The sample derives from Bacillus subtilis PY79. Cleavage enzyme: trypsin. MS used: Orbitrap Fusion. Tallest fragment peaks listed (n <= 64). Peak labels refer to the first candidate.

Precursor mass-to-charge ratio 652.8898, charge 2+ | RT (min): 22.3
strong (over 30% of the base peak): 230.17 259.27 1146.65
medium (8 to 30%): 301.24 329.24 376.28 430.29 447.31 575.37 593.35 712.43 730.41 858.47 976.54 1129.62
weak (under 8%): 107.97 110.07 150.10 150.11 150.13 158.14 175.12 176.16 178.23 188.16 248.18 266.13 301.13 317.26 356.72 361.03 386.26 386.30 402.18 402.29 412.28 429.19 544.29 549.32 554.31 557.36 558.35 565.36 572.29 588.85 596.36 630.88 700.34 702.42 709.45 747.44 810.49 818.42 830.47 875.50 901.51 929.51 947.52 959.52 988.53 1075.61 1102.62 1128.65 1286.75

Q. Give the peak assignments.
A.
y1 376.28
y2 447.31
y3 575.37
y4 712.43
y4(2+) 356.72
y5 875.50
y6 976.54
b1 329.24
b2 430.29
b3 593.35
b4 730.41
b5 858.47
b6 929.51
y3-H2O 557.36
y3-NH3 558.35
y6-NH3 959.52
b2-H2O 412.28
a1 301.24
a2 402.29
a3 565.36
a4 702.42
a5 830.47
a6 901.51
internal-TYH 402.18
internal-YHQ 429.19
imm H 110.07
whole tag 230.17

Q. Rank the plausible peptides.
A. (tmt)-VTYHQAK(tmt)
Confidence: 0.99